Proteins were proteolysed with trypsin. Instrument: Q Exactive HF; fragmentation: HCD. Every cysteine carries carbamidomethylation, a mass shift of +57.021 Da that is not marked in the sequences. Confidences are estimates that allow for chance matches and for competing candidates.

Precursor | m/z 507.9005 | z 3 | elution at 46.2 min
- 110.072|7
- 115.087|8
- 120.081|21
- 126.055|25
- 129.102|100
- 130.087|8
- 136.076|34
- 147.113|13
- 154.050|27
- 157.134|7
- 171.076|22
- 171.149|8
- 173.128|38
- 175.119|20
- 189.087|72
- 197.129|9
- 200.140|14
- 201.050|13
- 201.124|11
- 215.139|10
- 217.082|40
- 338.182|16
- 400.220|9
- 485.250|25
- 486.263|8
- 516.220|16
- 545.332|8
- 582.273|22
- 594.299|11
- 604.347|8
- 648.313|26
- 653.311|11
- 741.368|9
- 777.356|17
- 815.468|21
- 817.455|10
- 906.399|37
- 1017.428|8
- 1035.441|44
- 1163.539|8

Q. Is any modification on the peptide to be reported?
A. No modifications to list.

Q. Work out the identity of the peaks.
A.
120.081,imm. F
136.076,imm. Y
175.119,y1
189.087,a2
200.140,internal AK
217.082,b2
338.182,y2
400.220,internal EAAK
485.250,y3
582.273,y8++
648.313,y4
653.311,y10++
777.356,y5
906.399,y6
1017.428,y7-H2O
1035.441,y7
1163.539,y8

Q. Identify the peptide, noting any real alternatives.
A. SEAAKEEEYFYR (0.99)